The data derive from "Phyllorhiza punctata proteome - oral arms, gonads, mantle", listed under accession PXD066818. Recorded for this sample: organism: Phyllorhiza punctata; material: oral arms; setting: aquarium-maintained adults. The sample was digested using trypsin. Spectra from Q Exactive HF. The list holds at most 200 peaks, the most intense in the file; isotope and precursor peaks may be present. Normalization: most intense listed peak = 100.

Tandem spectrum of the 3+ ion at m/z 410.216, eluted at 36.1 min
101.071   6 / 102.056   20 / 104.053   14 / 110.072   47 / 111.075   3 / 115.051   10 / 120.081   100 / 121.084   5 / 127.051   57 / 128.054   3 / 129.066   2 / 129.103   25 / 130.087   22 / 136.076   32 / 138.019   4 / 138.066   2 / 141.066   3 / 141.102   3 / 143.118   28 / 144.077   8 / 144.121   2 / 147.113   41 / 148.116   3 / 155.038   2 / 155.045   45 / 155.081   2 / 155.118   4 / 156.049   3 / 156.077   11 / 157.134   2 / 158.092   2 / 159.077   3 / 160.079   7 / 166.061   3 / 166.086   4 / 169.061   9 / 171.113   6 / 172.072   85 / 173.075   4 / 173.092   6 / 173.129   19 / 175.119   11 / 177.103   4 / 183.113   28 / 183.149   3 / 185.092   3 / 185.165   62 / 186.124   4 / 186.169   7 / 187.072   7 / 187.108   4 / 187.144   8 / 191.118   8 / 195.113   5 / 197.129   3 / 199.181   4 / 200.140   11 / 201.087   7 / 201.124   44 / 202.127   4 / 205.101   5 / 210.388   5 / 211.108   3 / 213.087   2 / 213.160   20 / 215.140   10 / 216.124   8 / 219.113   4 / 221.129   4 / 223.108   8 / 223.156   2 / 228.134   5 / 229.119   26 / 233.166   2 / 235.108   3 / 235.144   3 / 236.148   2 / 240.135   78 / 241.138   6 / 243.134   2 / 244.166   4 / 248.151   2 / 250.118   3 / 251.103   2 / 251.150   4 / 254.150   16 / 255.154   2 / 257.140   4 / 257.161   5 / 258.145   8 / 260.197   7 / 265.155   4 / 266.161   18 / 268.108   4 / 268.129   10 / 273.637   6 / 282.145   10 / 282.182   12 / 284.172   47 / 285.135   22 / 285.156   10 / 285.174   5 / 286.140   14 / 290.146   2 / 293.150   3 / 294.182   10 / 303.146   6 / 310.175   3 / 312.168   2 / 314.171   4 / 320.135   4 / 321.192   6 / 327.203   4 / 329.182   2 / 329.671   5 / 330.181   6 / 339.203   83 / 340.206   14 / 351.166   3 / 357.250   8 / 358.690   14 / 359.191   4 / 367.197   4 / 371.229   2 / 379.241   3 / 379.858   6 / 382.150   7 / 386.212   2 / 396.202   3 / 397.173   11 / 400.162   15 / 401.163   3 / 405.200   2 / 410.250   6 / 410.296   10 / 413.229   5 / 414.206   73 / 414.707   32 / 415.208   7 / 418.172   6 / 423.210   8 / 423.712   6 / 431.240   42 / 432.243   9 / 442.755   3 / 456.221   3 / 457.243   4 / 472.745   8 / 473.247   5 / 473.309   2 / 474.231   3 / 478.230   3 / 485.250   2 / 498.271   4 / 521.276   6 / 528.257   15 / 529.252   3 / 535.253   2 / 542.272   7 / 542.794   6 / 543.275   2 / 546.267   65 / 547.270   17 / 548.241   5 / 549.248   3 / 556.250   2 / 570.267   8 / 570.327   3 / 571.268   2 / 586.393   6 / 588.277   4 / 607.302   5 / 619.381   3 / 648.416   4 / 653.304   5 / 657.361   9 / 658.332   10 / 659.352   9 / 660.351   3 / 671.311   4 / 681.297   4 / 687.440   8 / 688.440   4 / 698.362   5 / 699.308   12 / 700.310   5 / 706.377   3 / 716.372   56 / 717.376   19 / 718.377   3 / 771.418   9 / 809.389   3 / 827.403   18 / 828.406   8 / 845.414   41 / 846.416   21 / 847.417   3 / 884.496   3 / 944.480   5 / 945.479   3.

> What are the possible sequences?
GNLVEGIDFHK
Assignment confidence: 0.99

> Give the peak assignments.
immonium E: 102.056
immonium H: 110.072
immonium H M+1: 111.075
immonium F: 120.081
immonium F M+1: 121.084
y1-H2O: 129.103
y1-NH3: 130.087
GI-CO internal: 143.118
a2: 144.077
GI-CO internal M+1: 144.121
y1: 147.113
y1 M+1: 148.116
b2-NH3: 155.045
b2-NH3 M+1: 156.049
EG-CO internal: 159.077
EG-H2O internal: 169.061
GI internal: 171.113
b2: 172.072
b2 M+1: 173.075
LV-CO internal: 185.165
LV-CO internal M+1: 186.169
EG internal: 187.072
NL-CO internal: 200.140
VE-CO internal: 201.124
VE-CO internal M+1: 202.127
VE-H2O internal: 211.108
LV internal: 213.160
y3(2+): 216.124
NL internal: 228.134
VE internal: 229.119
FH-CO internal: 257.140
a3: 257.161
y2-H2O: 266.161
b3-NH3: 268.129
y4(2+): 273.637
y2: 284.172
FH internal: 285.135
b3: 285.156
y2 M+1: 285.174
VEG internal: 286.140
NLV internal: 327.203
y5(2+): 330.181
y6(2+): 358.690
y6(2+) M+1: 359.191
b4-NH3: 367.197
DFH internal: 400.162
DFH internal M+1: 401.163
y3-H2O: 413.229
y7(2+): 423.210
y7(2+) M+1: 423.712
y3: 431.240
y3 M+1: 432.243
y8(2+): 472.745
y8(2+) M+1: 473.247
y4-H2O: 528.257
y4: 546.267
y4 M+1: 547.270
y5: 659.352
y5 M+1: 660.351
y6-H2O: 698.362
y6: 716.372
y6 M+1: 717.376
y6 M+2: 718.377
y7-H2O: 827.403
y7-H2O M+1: 828.406
y7: 845.414
y7 M+1: 846.416
y7 M+2: 847.417
y8: 944.480
y8 M+1: 945.479